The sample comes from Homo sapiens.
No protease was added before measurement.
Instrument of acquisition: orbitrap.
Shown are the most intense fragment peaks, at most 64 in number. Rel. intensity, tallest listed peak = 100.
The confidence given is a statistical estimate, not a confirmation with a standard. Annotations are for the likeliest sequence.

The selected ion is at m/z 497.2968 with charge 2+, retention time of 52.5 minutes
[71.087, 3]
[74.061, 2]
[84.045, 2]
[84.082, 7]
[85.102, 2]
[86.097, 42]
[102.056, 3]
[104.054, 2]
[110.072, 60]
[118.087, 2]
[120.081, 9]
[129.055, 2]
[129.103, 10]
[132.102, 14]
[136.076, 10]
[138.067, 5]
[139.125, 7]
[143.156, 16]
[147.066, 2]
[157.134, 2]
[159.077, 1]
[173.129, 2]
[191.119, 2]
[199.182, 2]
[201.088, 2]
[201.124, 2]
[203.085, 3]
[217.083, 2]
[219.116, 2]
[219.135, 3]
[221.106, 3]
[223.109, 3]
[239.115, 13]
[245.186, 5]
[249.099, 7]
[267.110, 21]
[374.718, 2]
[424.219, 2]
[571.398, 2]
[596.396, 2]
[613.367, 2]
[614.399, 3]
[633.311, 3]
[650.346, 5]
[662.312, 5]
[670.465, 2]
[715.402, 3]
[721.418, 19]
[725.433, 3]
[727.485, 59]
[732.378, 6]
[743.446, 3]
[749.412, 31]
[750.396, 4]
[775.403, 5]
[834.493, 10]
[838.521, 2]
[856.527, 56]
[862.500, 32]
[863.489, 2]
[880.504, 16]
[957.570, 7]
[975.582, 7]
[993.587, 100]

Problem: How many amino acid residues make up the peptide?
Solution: Number of residues: 9.

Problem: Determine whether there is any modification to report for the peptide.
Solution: Nope.

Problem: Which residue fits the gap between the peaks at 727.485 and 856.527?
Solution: The gap comes to 129.042. The residue that fits is glutamate (E), residue mass 129.043.

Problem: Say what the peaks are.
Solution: 132.10 -> y1, 245.19 -> y2, 571.40 -> y5, 670.47 -> y6, 727.49 -> y7, 856.53 -> y8, 267.11 -> b2, 650.35 -> b6, 749.41 -> b7, 862.50 -> b8, 838.52 -> y8-H2O, 249.10 -> b2-H2O, 633.31 -> b6-NH3, 732.38 -> b7-NH3, 239.12 -> a2, 721.42 -> a7, 834.49 -> a8, 993.59 -> parent, 84.05 -> E-H2O immonium, 86.10 -> L/I immonium, 102.06 -> E immonium, 110.07 -> H immonium

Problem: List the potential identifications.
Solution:
1. HEGVRAVLI: very strong

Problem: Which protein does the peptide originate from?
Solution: 3-hydroxyisobutyryl-CoA hydrolase, mitochondrial (HIBCH, Q6NVY1), residues 343 to 351.

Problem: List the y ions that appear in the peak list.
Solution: y1, y2, y5, y6, y7 and y8.

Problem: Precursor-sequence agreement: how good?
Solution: +2.3 ppm, based on a calculated m/z of 497.2956.